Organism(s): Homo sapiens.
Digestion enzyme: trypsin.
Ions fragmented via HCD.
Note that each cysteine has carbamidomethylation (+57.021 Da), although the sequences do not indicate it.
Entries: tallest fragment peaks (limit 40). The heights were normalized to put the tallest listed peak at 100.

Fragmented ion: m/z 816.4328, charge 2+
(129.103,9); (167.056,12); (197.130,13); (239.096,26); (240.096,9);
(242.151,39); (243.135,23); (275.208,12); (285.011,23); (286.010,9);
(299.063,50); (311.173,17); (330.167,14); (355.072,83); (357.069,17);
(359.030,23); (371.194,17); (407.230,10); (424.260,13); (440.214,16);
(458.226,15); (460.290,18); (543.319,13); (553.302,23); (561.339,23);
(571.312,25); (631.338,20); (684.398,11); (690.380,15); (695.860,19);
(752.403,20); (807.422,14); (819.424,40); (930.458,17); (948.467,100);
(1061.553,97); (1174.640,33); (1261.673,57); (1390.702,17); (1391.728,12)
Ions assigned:
275.208 → y2 +KK
460.290 → y4 +GQ
561.339 → y5 +T
690.380 → y6 +E
819.424 → y7 +E
948.467 → y8 +E
1061.553 → y9 +I
1174.640 → y10 +L
1261.673 → y11 +S
631.338 → y11^2
1390.702 → y12 +E
695.860 → y12^2
752.403 → y13^2 +L
242.151 → b3 +GAL
371.194 → b4 +E
458.226 → b5 +S
571.312 → b6 +L
684.398 → b7 +I
129.103 → y1-H2O
930.458 → y8-H2O
440.214 → b5-H2O
553.302 → b6-H2O
543.319 → a6
807.422 → prec-H2O^2
243.135 → int. LE
330.167 → int. LES
Proposed peptide: GALESLIEEETGQKK
Confidence: very strong
Modified residues: none
Elemental formula: C69H118N18O27
Monoisotopic mass: 1630.8414 Da
Explained intensity: 69%
Cleavages seen: 11 of 14
Protein's organism: Homo sapiens
Neutral mass: 1630.851 Da